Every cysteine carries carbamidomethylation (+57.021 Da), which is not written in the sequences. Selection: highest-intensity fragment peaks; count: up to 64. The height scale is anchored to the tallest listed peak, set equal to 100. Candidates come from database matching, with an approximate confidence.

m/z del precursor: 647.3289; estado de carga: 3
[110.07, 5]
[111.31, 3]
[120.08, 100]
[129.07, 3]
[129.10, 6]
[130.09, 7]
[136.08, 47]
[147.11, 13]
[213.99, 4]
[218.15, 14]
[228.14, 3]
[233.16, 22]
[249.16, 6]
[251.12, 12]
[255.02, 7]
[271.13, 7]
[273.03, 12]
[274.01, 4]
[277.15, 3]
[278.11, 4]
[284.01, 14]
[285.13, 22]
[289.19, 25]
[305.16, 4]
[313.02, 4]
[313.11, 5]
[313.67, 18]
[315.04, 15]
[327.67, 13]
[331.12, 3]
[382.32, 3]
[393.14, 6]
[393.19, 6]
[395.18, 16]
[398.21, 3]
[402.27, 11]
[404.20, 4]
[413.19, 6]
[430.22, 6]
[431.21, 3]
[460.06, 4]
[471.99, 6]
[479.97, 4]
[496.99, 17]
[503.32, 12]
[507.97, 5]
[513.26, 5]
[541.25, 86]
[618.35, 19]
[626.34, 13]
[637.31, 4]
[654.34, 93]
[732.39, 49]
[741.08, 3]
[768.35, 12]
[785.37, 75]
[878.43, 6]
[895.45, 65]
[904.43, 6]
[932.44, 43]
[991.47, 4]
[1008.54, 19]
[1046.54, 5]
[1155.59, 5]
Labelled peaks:
y1: 147.11
y2: 218.15
y3: 289.19
y4: 402.27
y5: 503.32
y6: 618.35
y7: 732.39
y8: 895.45
y9: 1008.54
b2: 285.13
b3: 413.19
b4: 541.25
b4++: 271.13
b5: 654.34
b5++: 327.67
b6: 785.37
b6++: 393.19
b7: 932.44
y1-H2O: 129.10
y1-NH3: 130.09
y8-NH3: 878.43
b3-H2O: 395.18
b5-NH3: 637.31
b6-NH3: 768.35
a4: 513.26
a5: 626.34
int IY-CO: 249.16
int IY: 277.15
int YN: 278.11
int NDT-H2O: 313.11
int NDT: 331.12
int YND: 393.14
int FQQ: 404.20
immonium H: 110.07
immonium F: 120.08
immonium Y: 136.08
First choice: HFQQIMFIYNDTIAAK (confidence 0.99)
Modified residues: none; Calculated mass: 1938.9662 Da; Precursor error: -0.7 ppm; Matched intensity: 81%; Taxon: Homo sapiens; Residues the ladder does not order: H1-F2

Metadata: Sample origin: Homo sapiens. Proteins were subjected to digestion with trypsin. Fragmentation mode: HCD.